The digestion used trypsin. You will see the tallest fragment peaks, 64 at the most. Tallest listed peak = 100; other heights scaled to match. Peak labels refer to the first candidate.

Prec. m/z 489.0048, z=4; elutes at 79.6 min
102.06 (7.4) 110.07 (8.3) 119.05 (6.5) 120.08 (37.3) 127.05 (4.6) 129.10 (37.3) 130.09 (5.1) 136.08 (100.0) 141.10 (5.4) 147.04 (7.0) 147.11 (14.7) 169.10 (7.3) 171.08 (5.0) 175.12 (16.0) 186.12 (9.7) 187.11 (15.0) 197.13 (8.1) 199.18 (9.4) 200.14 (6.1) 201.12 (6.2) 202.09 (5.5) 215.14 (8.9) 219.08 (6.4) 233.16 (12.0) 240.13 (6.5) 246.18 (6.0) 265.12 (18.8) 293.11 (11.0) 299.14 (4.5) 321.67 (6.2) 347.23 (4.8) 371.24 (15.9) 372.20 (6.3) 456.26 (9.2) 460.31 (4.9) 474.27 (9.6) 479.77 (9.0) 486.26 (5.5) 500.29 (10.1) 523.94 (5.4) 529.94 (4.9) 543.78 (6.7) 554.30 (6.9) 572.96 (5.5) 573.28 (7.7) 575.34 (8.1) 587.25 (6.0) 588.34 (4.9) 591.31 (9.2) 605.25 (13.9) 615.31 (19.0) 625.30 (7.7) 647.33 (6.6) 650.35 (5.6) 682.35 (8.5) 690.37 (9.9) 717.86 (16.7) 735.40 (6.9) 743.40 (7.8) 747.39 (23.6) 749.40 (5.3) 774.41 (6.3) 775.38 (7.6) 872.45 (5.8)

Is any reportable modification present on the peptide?
Yes. The peptide carries the following: carbamidomethylation on K5.

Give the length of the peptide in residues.
It contains 15 residues.

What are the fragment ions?
  175.12 y(1) +R
  371.24 y(3) +PV
  186.12 y(3)++
  500.29 y(4) +E
  615.31 y(5) +D
  743.40 y(6) +K
  372.20 y(6)++
  872.45 y(7) +E
  486.26 y(8)++ +V
  543.78 y(9)++ +D
  625.30 y(10)++ +Y
  717.86 y(11)++ +K[+57.0215]
  774.41 y(12)++ +I
  554.30 y(13)+++ +L
  293.11 b(2) +YE
  265.12 a(2)
  102.06 immonium E
  136.08 immonium Y

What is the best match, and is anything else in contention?
1) YELIK[+57.0215]YDVEKDEPVR | strong

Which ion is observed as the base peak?
Ion: immonium Y. m/z: 136.08. Corresponds to the immonium ion of tyrosine.